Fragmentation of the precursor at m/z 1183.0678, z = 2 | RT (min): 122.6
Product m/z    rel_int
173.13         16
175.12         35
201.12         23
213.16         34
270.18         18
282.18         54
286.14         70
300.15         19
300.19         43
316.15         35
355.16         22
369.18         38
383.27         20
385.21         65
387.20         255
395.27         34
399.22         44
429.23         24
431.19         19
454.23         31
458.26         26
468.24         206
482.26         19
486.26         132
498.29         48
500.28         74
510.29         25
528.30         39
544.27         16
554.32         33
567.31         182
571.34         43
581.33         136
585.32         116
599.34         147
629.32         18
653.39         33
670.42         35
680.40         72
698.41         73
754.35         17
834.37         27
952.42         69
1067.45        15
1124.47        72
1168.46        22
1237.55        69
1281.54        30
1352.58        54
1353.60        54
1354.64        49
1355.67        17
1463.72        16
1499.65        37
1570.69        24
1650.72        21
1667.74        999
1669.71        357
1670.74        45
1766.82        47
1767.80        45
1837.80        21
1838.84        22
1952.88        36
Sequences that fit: {"VLSIDAVPAFDIGDC(+57.02)YEIPDR": 0.99}
Modified residues: carbamidomethylation on C15; Chemical formula: C105H161N25O35S; Calculated monoisotopic mass: 2364.1308 Da; Bonds covered: 17 of 20; Precursor neutral mass: 2364.121 Da
Fragment ions: int. LS-CO (173.13), y1 (175.12), int. LS (201.12), b2 (213.16), b3-H2O (282.18), int. DAV (286.14), int. IDA (300.15), b3 (300.19), int. SID (316.15), y3 (387.20), b4-H2O (395.27), int. LSID (429.23), int. PAFD (431.19), y4 (500.28), b5-H2O (510.29), b5 (528.30), int. PAFDI (544.27), a6 (571.34), b6-H2O (581.33), b6 (599.34), y5 (629.32), a7 (670.42), b7-H2O (680.40), b7 (698.41), y14 2+ (834.37), y7 (952.42), y8 (1067.45), y9 (1124.47), y10 (1237.55), y11 (1352.58), y12 (1499.65), y13 (1570.69), y14-NH3 (1650.72), y14 (1667.74), y15 (1766.82), y17 (1952.88)

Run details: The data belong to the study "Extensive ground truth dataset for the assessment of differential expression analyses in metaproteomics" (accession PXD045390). The sample was digested using trypsin. Peptides were fragmented with HCD and the spectra were recorded on Orbitrap Exploris 480.